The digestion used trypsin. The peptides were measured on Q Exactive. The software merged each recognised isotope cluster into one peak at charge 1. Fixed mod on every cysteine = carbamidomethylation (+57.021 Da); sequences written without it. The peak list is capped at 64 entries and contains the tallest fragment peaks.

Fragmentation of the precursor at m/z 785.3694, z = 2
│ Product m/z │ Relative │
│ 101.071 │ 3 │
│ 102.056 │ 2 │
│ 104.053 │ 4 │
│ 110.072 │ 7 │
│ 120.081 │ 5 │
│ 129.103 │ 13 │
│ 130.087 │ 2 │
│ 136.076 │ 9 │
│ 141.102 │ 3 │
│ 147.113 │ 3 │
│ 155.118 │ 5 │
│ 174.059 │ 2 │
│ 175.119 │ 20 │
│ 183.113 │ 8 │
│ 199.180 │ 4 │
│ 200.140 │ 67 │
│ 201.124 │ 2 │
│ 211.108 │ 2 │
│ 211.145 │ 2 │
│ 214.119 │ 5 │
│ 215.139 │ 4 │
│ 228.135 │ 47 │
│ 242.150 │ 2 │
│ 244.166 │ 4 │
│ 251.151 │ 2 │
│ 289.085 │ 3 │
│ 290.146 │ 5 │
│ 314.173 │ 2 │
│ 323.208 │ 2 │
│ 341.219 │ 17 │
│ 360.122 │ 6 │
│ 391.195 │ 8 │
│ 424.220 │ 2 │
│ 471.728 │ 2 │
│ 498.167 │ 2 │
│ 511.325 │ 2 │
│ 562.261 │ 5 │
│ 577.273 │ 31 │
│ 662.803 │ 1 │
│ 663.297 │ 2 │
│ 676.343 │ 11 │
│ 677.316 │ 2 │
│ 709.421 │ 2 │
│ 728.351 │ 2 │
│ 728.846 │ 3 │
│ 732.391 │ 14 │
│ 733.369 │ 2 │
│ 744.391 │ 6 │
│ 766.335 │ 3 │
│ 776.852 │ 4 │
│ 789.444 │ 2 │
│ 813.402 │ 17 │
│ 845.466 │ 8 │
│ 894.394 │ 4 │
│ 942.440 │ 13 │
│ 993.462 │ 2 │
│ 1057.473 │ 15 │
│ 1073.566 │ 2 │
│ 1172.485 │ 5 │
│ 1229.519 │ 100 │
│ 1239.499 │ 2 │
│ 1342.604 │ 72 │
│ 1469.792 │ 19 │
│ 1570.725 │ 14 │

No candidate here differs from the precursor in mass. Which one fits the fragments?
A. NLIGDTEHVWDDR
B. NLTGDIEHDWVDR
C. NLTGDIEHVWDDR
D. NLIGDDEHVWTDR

D
For the b and y ions, the match counts are 9 for A, 5 for B, 5 for C and 17 for D.

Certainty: 0.99
Assignments: y10 at 1229.52, y11 at 1342.60, a2 at 200.14, b2 at 228.14, y4 at 577.27, y1 at 175.12, y6 at 813.40, b3 at 341.22, y8 at 1057.47, y7 at 942.44, y5 at 676.34, y3 at 391.20, H immonium at 110.07, y9 at 1172.49, y2 at 290.15, b8 at 894.39, prec-NH3²⁺ at 776.85, E immonium at 102.06, b9 at 993.46, b3-H2O at 323.21, b2-NH3 at 211.11, y11-NH3²⁺ at 663.30, y7²⁺ at 471.73, y12²⁺ at 728.35, y11-H2O²⁺ at 662.80